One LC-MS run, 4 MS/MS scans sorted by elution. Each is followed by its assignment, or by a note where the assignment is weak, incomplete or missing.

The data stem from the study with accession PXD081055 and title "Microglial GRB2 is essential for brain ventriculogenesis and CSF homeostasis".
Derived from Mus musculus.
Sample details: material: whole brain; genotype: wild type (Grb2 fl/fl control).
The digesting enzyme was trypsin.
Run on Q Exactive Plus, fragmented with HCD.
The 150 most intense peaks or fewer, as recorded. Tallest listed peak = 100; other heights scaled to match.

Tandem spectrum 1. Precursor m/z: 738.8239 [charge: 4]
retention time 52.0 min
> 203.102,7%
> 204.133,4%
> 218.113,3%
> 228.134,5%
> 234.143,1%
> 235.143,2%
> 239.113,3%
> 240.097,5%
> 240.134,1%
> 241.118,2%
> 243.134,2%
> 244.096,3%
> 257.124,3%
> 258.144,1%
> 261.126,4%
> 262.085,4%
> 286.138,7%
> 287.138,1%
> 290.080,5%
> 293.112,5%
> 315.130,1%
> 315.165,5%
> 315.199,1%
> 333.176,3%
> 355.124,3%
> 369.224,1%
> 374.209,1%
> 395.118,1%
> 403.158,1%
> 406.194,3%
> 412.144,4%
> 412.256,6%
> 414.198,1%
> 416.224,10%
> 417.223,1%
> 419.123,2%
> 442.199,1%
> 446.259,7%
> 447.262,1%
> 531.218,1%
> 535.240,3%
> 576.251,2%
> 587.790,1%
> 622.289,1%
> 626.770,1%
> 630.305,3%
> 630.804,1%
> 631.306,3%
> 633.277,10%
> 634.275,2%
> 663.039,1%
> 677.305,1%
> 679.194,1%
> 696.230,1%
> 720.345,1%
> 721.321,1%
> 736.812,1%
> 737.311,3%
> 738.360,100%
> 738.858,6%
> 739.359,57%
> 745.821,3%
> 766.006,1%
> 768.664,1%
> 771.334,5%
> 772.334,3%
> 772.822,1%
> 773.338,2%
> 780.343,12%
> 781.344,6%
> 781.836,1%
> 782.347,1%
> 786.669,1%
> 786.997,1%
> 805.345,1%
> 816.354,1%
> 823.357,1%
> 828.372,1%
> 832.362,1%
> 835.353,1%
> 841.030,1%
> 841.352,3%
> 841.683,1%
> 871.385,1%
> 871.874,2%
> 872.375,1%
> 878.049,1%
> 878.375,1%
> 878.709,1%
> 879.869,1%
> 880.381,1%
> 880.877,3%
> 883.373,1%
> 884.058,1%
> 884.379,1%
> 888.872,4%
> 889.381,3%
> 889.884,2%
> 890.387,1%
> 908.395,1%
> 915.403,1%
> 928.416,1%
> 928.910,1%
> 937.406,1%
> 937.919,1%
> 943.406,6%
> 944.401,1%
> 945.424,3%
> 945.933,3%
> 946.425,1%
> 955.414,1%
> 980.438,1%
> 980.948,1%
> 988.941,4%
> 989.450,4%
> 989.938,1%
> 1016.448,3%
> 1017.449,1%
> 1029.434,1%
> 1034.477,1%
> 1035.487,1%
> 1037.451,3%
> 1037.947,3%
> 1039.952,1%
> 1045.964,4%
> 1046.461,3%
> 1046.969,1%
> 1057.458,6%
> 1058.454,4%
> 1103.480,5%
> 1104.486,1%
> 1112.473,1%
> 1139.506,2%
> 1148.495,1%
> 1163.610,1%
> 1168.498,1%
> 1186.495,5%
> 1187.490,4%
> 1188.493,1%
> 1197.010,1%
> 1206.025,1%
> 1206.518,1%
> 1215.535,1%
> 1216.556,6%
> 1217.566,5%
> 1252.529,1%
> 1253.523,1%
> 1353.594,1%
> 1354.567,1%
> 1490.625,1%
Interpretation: DAVQQDGFN(deam)SLNTAHTTENHGTGNHSAQ, probability 30% or DAVQQ(deam)DGFNSLNTAHTTENHGTGNHSAQ, probability 30% or DAVQQDGFNSLNTAHTTENHGTGNHSAQ isolated at M+1, probability 15% or DAVQ(deam)QDGFNSLNTAHTTENHGTGNHSAQ, probability 5%
Protein match: Serine/threonine-protein phosphatase 2B catalytic subunit beta isoform (Ppp3cb, P48453)
Position in protein: 498-525
Precursor neutral mass: 2951.266 Da
Fragment ions (top candidate): 218.113 is y2 | 258.144 is a3 | 286.138 is b3 | 287.138 is y3-H2O | 315.165 is internal-SLN | 414.198 is b4 | 442.199 is y4 | 576.251 is y11++ | 626.770 is y12++ | 677.305 is y13++ | 736.812 is y14-H2O++ | 745.821 is y14++ | 766.006 is y22+++ | 771.334 is y8 | 772.334 is y8 iso1 | 772.822 is y15-NH3++ | 773.338 is y8 iso2 | 823.357 is y16-NH3++ | 879.869 is y17-H2O++ | 880.381 is y17-NH3++ | 880.877 is y17-NH3++ iso1 | 883.373 is b25+++ | 888.872 is y17++ | 889.381 is y17++ iso1 | 889.884 is y17++ iso2 | 890.387 is y17++ iso3 | 908.395 is y9 | 945.424 is y18++ | 945.933 is y18++ iso1 | 980.438 is y19-NH3++ | 980.948 is y19-NH3++ iso1 | 988.941 is y19++ | 989.450 is y19++ iso1 | 1037.451 is y20-H2O++ | 1037.947 is y20-H2O++ iso1 | 1139.506 is y22-H2O++ | 1148.495 is y22++ | 1197.010 is y23-H2O++ | 1206.025 is y23++ | 1206.518 is y23++ iso1 | 1252.529 is y12 | 1253.523 is y12 iso1 | 1353.594 is y13 | 1490.625 is y14

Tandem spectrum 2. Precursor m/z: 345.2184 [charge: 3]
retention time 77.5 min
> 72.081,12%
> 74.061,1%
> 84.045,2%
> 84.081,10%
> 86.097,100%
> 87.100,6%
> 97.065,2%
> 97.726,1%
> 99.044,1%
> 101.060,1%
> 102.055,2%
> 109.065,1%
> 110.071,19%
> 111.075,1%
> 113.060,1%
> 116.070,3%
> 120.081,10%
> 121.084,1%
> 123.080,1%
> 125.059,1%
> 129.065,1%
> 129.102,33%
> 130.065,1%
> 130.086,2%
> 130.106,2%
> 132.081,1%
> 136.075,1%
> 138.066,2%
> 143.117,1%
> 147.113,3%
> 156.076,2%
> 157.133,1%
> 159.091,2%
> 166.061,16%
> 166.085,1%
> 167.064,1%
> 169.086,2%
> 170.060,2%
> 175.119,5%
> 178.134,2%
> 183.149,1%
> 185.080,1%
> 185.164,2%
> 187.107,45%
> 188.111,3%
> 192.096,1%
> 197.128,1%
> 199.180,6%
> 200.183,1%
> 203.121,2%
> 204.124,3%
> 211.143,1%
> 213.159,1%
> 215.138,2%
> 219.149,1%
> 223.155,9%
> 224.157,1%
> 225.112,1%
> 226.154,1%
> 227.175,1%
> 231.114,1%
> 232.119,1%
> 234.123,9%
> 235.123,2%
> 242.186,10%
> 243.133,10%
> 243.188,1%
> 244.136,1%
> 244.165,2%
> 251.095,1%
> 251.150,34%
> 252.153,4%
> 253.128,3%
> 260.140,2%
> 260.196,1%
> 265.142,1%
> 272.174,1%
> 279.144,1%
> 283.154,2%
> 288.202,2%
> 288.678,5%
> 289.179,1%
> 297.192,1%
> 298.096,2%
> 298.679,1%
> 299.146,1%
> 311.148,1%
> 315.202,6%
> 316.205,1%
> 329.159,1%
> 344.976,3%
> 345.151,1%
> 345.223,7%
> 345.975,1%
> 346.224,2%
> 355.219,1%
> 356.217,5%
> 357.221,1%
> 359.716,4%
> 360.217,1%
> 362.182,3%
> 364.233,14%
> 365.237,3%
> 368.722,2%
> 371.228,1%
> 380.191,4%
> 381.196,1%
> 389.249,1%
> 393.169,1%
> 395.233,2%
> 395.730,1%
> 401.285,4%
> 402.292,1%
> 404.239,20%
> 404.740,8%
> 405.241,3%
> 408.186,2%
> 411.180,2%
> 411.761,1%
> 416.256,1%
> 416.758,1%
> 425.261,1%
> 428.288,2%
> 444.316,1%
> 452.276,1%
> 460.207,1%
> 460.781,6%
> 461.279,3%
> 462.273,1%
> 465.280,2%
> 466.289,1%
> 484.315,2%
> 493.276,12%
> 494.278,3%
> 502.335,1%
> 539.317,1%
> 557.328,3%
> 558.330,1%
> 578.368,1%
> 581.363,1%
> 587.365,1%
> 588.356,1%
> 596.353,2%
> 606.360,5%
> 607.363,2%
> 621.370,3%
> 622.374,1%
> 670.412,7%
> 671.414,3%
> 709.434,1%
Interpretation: LIHLEIKPA, probability 99%
Chemical formula: C49H84N12O12
Precursor neutral mass: 1032.633 Da
Peptide ends: one end was not made by the enzyme
Fragment ions: 84.045 is imm(E-H2O) | 84.081 is imm(K-NH3) | 86.097 is imm(L/I) | 87.100 is imm(L/I) iso1 | 102.055 is imm(E) | 110.071 is imm(H) | 111.075 is imm(H) iso1 | 187.107 is y2 | 188.111 is y2 iso1 | 199.180 is a2 | 200.183 is a2 iso1 | 215.138 is internal-LE-CO | 223.155 is internal-IH-CO | 224.157 is internal-IH-CO iso1 | 226.154 is internal-KP | 227.175 is b2 | 242.186 is internal-IK | 243.133 is internal-LE | 243.188 is internal-IK iso1 | 244.136 is internal-LE iso1 | 251.150 is internal-IH | 252.153 is internal-IH iso1 | 297.192 is y3-H2O | 315.202 is y3 | 316.205 is y3 iso1 | 356.217 is internal-LEI | 357.221 is internal-LEI iso1 | 362.182 is internal-HLE-H2O | 364.233 is b3 | 365.237 is b3 iso1 | 371.228 is internal-EIK | 380.191 is internal-HLE | 381.196 is internal-HLE iso1 | 395.233 is y7-H2O++ | 395.730 is y7-NH3++ | 404.239 is y7++ | 404.740 is y7++ iso1 | 405.241 is y7++ iso2 | 428.288 is y4 | 460.781 is y8++ | 461.279 is y8++ iso1 | 484.315 is internal-LEIK | 493.276 is internal-IHLE | 494.278 is internal-IHLE iso1 | 539.317 is y5-H2O | 557.328 is y5 | 558.330 is y5 iso1 | 578.368 is a5 | 606.360 is b5 | 607.363 is b5 iso1 | 670.412 is y6 | 671.414 is y6 iso1

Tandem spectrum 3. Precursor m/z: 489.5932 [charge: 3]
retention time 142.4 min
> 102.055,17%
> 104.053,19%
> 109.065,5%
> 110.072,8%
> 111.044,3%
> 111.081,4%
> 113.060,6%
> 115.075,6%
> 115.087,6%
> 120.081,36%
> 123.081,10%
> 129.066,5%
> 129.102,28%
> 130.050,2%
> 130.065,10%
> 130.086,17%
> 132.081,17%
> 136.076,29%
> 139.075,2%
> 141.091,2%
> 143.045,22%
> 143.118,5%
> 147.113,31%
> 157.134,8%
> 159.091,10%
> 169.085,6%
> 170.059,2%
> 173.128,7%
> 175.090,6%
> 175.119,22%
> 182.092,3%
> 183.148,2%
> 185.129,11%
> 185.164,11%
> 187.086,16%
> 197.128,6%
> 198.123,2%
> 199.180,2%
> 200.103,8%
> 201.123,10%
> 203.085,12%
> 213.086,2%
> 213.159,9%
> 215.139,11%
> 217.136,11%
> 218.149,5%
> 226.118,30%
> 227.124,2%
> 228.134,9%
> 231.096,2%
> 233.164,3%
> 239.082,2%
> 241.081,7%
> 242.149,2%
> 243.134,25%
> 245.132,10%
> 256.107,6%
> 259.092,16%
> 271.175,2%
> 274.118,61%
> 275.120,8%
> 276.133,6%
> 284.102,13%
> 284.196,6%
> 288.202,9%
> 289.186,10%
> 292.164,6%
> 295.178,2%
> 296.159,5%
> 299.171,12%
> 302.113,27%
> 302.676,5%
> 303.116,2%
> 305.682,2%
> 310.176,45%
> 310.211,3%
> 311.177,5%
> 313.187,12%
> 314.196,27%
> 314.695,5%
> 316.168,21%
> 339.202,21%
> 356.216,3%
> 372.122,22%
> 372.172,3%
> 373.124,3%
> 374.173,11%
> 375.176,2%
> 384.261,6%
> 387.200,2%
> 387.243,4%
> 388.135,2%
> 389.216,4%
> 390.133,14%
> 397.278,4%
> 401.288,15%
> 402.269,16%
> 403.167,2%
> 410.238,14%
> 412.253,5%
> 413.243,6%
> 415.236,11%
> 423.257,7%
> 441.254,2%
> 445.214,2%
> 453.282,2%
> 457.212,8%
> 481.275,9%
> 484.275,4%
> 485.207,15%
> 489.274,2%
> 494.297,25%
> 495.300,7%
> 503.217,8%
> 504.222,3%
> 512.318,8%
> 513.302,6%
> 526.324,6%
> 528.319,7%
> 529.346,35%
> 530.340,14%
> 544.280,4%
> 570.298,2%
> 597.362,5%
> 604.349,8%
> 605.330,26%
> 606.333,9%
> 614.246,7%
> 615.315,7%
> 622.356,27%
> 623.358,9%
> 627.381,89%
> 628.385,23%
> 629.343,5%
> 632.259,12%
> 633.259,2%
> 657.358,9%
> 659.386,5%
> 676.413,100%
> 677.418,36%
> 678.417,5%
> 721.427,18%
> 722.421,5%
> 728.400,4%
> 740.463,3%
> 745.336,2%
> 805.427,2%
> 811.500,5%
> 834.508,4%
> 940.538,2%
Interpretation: EEMLEIVQAIYK isolated at M+1, probability 99%
Chemical formula: C66H108N14O21S
Protein match: Neuron-specific calcium-binding protein hippocalcin (Hpca, P84075)
Position in protein: 119-130
Precursor neutral mass: 1465.758 Da (M+1 peak)
Fragment ions: 102.055 is a1 | 104.053 is imm(M) | 129.102 is y1-H2O | 130.086 is y1-NH3 | 136.076 is imm(Y) | 147.113 is y1 | 231.096 is a2 | 241.081 is b2-H2O | 259.092 is b2 | 292.164 is y2-H2O | 299.171 is internal-VQA | 310.176 is y2 | 311.177 is y2 iso1 | 313.187 is internal-QAI | 356.216 is internal-LEI | 372.122 is b3-H2O | 373.124 is b3-H2O iso1 | 374.173 is internal-EML | 375.176 is internal-EML iso1 | 390.133 is b3 | 412.253 is internal-IVQA | 423.257 is y3 | 485.207 is b4-H2O | 494.297 is y4 | 495.300 is y4 iso1 | 503.217 is b4 | 504.222 is b4 iso1 | 605.330 is y5-NH3 | 606.333 is y5-NH3 iso1 | 614.246 is b5-H2O | 622.356 is y5 | 623.358 is y5 iso1 | 632.259 is b5 | 633.259 is b5 iso1 | 721.427 is y6 | 834.508 is y7

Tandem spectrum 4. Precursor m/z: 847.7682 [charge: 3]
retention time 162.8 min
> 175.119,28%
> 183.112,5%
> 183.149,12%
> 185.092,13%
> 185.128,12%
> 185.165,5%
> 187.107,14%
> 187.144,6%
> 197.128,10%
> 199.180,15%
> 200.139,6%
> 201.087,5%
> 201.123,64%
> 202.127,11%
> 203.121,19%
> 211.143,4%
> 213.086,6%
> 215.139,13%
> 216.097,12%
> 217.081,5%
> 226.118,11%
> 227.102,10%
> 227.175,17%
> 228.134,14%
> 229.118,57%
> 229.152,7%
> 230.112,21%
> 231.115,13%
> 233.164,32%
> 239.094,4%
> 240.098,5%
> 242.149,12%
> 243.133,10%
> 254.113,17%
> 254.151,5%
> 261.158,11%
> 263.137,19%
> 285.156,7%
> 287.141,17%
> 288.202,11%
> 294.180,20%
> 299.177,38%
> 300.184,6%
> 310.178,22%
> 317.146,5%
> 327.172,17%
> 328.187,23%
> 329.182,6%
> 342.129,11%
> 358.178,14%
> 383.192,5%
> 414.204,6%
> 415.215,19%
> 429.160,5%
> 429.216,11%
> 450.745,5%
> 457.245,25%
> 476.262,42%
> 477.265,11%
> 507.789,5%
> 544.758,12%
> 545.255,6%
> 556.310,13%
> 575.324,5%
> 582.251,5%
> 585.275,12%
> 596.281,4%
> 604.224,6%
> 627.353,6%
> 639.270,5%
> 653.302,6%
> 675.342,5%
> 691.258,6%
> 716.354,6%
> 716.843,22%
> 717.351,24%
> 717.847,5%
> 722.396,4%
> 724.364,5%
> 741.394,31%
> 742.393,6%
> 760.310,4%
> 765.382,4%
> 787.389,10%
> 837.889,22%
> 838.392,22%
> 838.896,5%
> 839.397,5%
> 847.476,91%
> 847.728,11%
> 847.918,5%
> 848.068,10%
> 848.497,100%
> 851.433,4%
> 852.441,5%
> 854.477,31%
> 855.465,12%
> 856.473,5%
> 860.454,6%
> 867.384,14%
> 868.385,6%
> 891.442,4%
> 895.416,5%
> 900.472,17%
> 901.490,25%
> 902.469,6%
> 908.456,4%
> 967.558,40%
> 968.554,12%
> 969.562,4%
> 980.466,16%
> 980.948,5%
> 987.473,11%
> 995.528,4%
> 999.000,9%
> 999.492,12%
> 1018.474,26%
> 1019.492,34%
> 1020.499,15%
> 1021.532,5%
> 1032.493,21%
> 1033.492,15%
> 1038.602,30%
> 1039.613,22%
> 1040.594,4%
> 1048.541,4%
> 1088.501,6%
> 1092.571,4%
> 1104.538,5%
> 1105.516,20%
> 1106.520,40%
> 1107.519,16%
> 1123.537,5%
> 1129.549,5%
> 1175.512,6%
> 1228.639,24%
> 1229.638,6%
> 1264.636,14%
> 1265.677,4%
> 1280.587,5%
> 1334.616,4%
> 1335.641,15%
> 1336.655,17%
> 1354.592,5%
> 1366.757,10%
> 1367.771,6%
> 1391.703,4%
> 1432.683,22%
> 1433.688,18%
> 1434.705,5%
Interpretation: DLVSPEDFDGVTNLALINAVYFK isolated at M+1, probability 98%
Chemical formula: C117H178N26O37
Protein match: Neuroserpin (Serpini1, O35684)
Position in protein: 165-187
Precursor neutral mass: 2540.283 Da (M+1 peak)
Fragment ions: 201.123 is a2 | 202.127 is a2 iso1 | 229.118 is b2 | 285.156 is internal-NAV | 294.180 is y2 | 310.178 is b3-H2O | 328.187 is b3 | 329.182 is internal-TNL | 342.129 is internal-PED | 415.215 is b4 | 429.160 is internal-SPED | 457.245 is y3 | 556.310 is y4 | 604.224 is internal-PEDFD | 627.353 is y5 | 724.364 is y6-NH3 | 741.394 is y6 | 742.393 is y6 iso1 | 854.477 is y7 | 967.558 is y8 | 968.554 is y8 iso1 | 969.562 is y8 iso2 | 1038.602 is y9 | 1039.613 is y9 iso1 | 1366.757 is y12 | 1367.771 is y12 iso1